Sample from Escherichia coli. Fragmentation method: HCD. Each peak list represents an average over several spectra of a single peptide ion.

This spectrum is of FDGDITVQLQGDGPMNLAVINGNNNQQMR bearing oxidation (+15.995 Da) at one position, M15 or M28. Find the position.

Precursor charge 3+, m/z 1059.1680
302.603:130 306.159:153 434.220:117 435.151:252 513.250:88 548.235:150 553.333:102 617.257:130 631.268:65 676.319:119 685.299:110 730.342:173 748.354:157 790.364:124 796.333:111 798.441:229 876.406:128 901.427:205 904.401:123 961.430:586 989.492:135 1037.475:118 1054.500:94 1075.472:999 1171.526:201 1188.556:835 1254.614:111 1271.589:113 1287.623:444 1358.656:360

Placement on M15 fits y_8 at 961.430, y_9 at 1075.472 and y_10 at 1188.556; placement on M28 does not. M15 bears the modification, and the peptide is FDGDITVQLQGDGPM[Oxidation]NLAVINGNNNQQMR.

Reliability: 99%
Ion assignments: 306.159 is y_2; 434.220 is y_3; 435.151 is b_4; 548.235 is b_5; 631.268 is b_6-H2O; 676.319 is y_5; 730.342 is b_7-H2O; 748.354 is b_7; 790.364 is y_6; 876.406 is b_8; 904.401 is y_7; 961.430 is y_8; 989.492 is b_9; 1075.472 is y_9; 1171.526 is y_10-NH3; 1188.556 is y_10; 1271.589 is b_12-H2O; 1287.623 is y_11; 1358.656 is y_12